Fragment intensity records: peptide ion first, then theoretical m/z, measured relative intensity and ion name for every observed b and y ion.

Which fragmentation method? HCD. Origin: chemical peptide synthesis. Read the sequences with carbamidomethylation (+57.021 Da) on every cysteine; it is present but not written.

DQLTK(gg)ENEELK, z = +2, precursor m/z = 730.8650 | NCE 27
```text
• 147.113(150) (y1)
• 244.093(1000) (b2)
• 260.197(160) (y2)
• 357.177(260) (b3)
• 389.239(70) (y3)
• 458.225(130) (b4)
• 502.256(50) (y7^2+)
• 518.282(70) (y4)
• 552.780(190) (y8^2+)
• 609.322(470) (y9^2+)
• 632.325(210) (y5)
• 673.352(70) (y10^2+)
• 700.362(60) (b5)
• 761.368(400) (y6)
• 829.405(60) (b6)
• 943.448(20) (b7)
• 1003.505(470) (y7)
• 1072.491(30) (b8)
• 1104.553(870) (y8)
• 1201.533(50) (b9)
• 1217.637(440) (y9)
• 1314.617(40) (b10)
```

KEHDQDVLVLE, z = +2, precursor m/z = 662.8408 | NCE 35
```text
• 148.060(490) (y1)
• 258.145(20) (b2)
• 261.145(1000) (y2)
• 360.213(30) (y3)
• 377.162(280) (b6^2+)
• 395.204(60) (b3)
• 426.696(750) (b7^2+)
• 483.238(670) (b8^2+)
• 510.231(100) (b4)
• 532.772(150) (b9^2+)
• 638.289(50) (b5)
• 753.316(210) (b6)
• 852.385(470) (b7)
• 965.469(640) (b8)
• 1064.537(350) (b9)
• 1177.621(20) (b10)
```

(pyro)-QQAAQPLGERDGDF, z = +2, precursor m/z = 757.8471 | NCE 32
```text
• 166.086(30) (y1)
• 240.098(240) (b2)
• 281.113(10) (y2)
• 311.135(980) (b3)
• 382.172(330) (b4)
• 503.235(60) (y9^2+)
• 510.231(40) (b5)
• 607.283(20) (b6)
• 609.263(60) (y5)
• 638.302(20) (y12^2+)
• 738.305(30) (y6)
• 795.327(220) (y7)
• 908.411(50) (y8)
• 1005.464(1000) (y9)
• 1133.522(50) (y10)
• 1204.559(20) (y11)
• 1349.608(20) (b13)
```

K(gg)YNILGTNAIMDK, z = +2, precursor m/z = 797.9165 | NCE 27
```text
• 147.113(150) (y1)
• 262.140(190) (y2)
• 393.180(290) (y3)
• 406.208(280) (b2)
• 506.264(100) (y4)
• 520.251(290) (b3)
• 538.294(90) (y10^2+)
• 577.301(80) (y5)
• 633.336(450) (b4)
• 667.350(80) (b11^2+)
• 691.344(90) (y6)
• 746.420(390) (b5)
• 792.392(130) (y7)
• 849.413(1000) (y8)
• 962.498(950) (y9)
• 1075.582(350) (y10)
• 1089.569(100) (b9)
• 1189.625(740) (y11)
• 1202.653(100) (b10)
• 1333.693(70) (b11)
• 1352.688(190) (y12)
```